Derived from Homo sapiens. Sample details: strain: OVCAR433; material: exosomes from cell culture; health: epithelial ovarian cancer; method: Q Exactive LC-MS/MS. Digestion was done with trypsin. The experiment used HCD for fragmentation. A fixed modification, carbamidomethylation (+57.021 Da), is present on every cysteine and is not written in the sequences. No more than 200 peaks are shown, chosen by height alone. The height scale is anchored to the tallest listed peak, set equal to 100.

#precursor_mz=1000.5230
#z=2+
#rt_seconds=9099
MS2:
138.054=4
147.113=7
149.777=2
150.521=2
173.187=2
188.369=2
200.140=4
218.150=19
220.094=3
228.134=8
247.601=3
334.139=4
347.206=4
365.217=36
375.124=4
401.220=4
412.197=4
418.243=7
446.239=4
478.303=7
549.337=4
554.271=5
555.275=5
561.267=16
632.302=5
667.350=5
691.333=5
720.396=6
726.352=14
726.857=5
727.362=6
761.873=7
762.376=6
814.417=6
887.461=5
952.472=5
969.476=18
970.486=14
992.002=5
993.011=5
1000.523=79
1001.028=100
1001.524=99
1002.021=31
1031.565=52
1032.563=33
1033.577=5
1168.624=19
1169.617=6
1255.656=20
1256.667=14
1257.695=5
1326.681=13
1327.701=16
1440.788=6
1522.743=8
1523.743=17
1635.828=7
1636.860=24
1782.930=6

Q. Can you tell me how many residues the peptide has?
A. 19 residues.

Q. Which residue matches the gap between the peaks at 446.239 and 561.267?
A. Observed difference: 115.028. Matching residue: aspartate (D). Residue mass: 115.027.

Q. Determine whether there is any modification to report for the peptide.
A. No.

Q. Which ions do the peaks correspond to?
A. 147.113: y1, 200.140: a3, 218.150: y2, 228.134: b3, 334.139: int. FAD, 347.206: y3-H2O, 365.217: y3, 412.197: int. PWQ, 418.243: a5, 446.239: b5, 478.303: y4, 549.337: y5, 554.271: int. PWQAA, 561.267: b6, 720.396: y13^2, 726.352: b14^2, 726.857: b14^2+i, 727.362: b14^2+2i, 761.873: b15^2, 762.376: b15^2+i, 814.417: b9-H2O, 969.476: b10, 970.486: b10+i, 992.002: precursor-NH3^2, 1000.523: precursor^2, 1001.028: precursor^2+i, 1001.524: precursor^2+2i, 1002.021: precursor^2+3i, 1031.565: y9, 1032.563: y9+i, 1168.624: y10, 1169.617: y10+i, 1255.656: y11, 1256.667: y11+i, 1326.681: y12, 1522.743: b15, 1635.828: b16

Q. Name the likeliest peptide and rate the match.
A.
1. GGLFADIASHPWQAAIFAK - 99%

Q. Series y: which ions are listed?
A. y1, y2, y3, y4, y5, y9, y10, y11, y12 and y13.

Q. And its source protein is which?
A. Tissue-type plasminogen activator (PLAT, P00750), residues 313 to 331.